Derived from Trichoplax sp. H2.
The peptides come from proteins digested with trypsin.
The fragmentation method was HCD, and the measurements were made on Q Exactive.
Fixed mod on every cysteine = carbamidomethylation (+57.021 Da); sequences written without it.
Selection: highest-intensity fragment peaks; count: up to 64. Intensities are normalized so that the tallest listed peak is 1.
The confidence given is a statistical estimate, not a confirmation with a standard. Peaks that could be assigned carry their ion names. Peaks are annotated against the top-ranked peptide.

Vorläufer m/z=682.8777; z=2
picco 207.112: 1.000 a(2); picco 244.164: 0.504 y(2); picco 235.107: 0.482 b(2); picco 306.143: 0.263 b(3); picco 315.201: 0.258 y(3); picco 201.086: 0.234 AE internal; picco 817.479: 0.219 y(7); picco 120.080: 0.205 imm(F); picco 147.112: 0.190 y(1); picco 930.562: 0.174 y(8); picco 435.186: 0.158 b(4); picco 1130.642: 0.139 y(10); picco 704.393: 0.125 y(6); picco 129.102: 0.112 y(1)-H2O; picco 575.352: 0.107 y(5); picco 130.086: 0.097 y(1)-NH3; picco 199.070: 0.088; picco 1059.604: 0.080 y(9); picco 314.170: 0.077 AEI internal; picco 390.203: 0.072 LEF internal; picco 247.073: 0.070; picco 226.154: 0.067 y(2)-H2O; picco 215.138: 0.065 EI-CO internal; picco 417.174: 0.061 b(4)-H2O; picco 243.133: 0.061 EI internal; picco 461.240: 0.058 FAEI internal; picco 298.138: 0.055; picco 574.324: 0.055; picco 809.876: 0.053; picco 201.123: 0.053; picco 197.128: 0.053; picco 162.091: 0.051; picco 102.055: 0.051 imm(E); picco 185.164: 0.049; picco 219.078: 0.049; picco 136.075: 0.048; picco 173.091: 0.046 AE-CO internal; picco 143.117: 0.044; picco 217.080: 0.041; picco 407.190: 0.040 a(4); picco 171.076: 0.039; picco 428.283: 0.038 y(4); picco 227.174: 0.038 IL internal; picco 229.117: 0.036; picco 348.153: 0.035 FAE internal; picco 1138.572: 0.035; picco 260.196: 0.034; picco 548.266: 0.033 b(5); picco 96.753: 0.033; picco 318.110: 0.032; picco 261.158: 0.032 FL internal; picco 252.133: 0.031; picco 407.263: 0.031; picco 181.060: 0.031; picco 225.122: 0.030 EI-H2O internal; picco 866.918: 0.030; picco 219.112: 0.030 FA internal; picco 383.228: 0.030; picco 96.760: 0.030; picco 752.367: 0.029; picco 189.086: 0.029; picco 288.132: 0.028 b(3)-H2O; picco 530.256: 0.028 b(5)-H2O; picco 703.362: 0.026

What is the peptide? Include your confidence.
SFAEILEFLAPK
Probability: 99%